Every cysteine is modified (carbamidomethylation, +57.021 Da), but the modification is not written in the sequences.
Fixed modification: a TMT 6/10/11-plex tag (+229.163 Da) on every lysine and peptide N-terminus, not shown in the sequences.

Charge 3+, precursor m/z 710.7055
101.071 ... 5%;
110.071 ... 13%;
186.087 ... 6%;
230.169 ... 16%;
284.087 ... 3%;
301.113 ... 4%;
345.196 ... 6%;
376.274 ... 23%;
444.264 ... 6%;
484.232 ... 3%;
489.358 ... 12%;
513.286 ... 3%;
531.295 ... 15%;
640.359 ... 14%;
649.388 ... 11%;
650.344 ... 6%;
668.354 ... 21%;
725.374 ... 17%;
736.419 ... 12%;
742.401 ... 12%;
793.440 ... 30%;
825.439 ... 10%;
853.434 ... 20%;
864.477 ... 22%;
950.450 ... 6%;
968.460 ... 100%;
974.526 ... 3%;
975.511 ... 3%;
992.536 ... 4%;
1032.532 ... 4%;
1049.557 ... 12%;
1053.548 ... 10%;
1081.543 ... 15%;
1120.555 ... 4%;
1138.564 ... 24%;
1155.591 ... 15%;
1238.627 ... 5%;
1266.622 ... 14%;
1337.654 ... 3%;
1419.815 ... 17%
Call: DVSHGQDLGQAGSCLK
Confidence: 99%
PTMs: only the fixed ones
Elemental formula: C83[13C]8H150N24[15N]2O30S
Calculated monoisotopic mass: 2129.0941 Da
Mass error: +0.3 ppm
Matched intensity: 90%
Cleavages seen: 15 of 15
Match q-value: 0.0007
Measured neutral mass: 2129.095 Da
Residues whose order the peaks leave open: none
Labelled peaks: 101.071 [imm Q]; 110.071 [imm H]; 186.087 [int(GQ)]; 230.169 [intact tag]; 301.113 [int(GQD)]; 345.196 [b1]; 376.274 [y1]; 444.264 [b2]; 489.358 [y2]; 513.286 [b3-H2O]; 531.295 [b3]; 640.359 [a4]; 649.388 [y3]; 650.344 [b4-H2O]; 668.354 [b4]; 725.374 [b5]; 736.419 [y4]; 793.440 [y5]; 825.439 [a6]; 853.434 [b6]; 864.477 [y6]; 950.450 [b7-H2O]; 968.460 [b7]; 974.526 [y7-H2O]; 975.511 [y7-NH3]; 992.536 [y7]; 1032.532 [y8-NH3]; 1049.557 [y8]; 1053.548 [a8]; 1081.543 [b8]; 1120.555 [b9-H2O]; 1138.564 [b9]; 1238.627 [a10]; 1266.622 [b10]; 1337.654 [b11]

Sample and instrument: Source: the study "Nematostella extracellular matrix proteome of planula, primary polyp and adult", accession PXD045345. Source species: Nematostella vectensis. Proteins were cut into peptides with trypsin. The experiment used Q Exactive as its mass spectrometer.